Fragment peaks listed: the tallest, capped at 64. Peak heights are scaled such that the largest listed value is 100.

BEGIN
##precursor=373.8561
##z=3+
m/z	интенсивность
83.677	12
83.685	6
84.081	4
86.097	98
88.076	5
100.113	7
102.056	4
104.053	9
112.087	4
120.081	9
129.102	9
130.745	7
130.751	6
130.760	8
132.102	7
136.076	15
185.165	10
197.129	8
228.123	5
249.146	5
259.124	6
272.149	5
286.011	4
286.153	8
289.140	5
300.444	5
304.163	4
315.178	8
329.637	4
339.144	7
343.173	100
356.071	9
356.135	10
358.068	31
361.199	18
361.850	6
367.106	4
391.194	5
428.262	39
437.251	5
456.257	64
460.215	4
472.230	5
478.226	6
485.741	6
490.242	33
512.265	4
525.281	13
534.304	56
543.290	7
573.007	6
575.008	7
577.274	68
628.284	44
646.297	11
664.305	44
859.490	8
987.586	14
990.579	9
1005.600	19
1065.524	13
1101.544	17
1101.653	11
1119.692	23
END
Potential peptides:
* REGLSSERW, probability 99%
Molecular formula: C47H74N16O16 | Monoisotopic mass: 1118.5469 Da | Precursor error: -0.4 ppm | Intensity explained: 53% | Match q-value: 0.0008 | Taxon: Homo sapiens | Residues whose order the peaks leave open: R1-E2, R8-W9
Interpreted peaks: 343.17 b3+, 86.10 imm. L/I, 577.27 y4+, 456.26 b4+, 664.31 y5+, 428.26 a4+, 490.24 y3+, 361.20 y2+, 525.28 b5-H2O+, 646.30 y5-H2O+, 315.18 a3+, 286.15 b2+, 543.29 b5+, 472.23 y3-H2O+, 289.14 y4++, 272.15 b5++, 102.06 imm. E, 460.22 internal SSER, 112.09 imm. R-NH3

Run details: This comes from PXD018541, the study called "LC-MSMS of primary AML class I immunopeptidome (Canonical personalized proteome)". This sample is of Homo sapiens origin. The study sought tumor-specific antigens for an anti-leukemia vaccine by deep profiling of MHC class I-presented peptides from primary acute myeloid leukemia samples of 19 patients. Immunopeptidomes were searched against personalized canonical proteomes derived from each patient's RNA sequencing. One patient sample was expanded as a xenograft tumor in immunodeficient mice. Experimental condition: material: xenograft tumor from NSG mouse; clinical group: acute myeloid leukemia; extract: MHC class I peptides. The samples were not digested with a protease. Acquisition was done on Q Exactive HF.